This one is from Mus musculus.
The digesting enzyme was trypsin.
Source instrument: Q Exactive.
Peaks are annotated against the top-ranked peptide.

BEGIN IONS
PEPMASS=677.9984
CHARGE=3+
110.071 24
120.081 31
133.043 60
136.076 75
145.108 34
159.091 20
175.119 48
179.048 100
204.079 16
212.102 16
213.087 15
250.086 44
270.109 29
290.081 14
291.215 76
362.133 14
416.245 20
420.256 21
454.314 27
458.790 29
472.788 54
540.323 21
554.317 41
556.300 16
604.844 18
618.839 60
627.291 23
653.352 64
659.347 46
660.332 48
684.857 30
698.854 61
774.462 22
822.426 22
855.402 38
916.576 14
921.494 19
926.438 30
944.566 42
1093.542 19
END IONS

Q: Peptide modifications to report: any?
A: Yep: an iTRAQ 4-plex tag on the N-terminus, an iTRAQ 4-plex tag on K2, carbamidomethylation on C9, carbamidomethylation on C12 and carbamidomethylation on C14.

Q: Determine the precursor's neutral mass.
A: First m/z − 1.00728, then × 3: 2030.973 Da.

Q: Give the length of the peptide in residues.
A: 14 residues long.

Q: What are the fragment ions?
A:
immonium C(cam)	133.043
immonium Y	136.076
intact tag	145.108
y1	179.048
y2	250.086
b5^2+	416.245
b6^2+	472.788
b7^2+	554.317
b8^2+	618.839
b9^2+	698.854
b4	774.462
a6	916.576
b6	944.566

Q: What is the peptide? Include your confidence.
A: (+144.10)-EK(+144.10)LDGLYEC(+57.02)ILC(+57.02)AC(+57.02)
Posterior probability: 0.99

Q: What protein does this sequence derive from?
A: Succinate dehydrogenase [ubiquinone] iron-sulfur subunit, mitochondrial (Sdhb, Q9CQA3), residues 180 to 193.

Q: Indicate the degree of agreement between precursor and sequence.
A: Theoretical m/z = 677.9979, thus error = +0.7 ppm.

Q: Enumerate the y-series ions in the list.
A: y1 and y2.

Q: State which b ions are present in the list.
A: b4, b5, b6, b7, b8 and b9.